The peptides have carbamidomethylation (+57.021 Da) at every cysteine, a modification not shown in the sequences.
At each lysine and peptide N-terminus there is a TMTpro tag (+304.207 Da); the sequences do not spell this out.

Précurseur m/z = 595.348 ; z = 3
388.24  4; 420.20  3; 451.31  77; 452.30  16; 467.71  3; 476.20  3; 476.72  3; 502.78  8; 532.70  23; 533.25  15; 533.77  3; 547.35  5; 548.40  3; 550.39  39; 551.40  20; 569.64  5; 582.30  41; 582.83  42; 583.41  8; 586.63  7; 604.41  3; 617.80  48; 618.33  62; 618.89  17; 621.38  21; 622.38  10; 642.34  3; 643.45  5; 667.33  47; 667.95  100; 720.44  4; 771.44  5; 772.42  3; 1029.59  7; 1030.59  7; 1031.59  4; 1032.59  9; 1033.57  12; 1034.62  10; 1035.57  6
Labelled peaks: y1 at 451.31 | y1 13C at 452.30 | b6 2+ at 476.20 | b7 2+ at 532.70 | y2 at 550.39 | b8 2+ at 582.30 | y3-NH3 at 604.41 | b9 2+ at 617.80 | y3 at 621.38 | y3 13C at 622.38 | b10 2+ at 667.33 | y4 at 720.44 | y7-NH3 at 1032.59
Leading candidate: TEAESELVAVK
Match confidence: highly likely, 90%
Lower-ranked matches: none
Modifications: only the fixed ones | Formula: C66[13C]14H136N14[15N]4O26 | Theoretical neutral mass: 1783.0224 Da | Explained intensity: 48% | Species: Streptomyces formicae | Order not shown by the fragments: T1-E6

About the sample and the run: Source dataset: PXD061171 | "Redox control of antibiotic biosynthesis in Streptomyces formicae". Species sampled: Streptomyces formicae. Sample conditions: material: whole-cell biomass; medium: SFM agar; time: 5 days growth. Protease for the digest: trypsin. The measurements used Orbitrap Eclipse as the mass spectrometer and CID for fragmentation. MS2 resolution: low (0.5 m/z tolerance).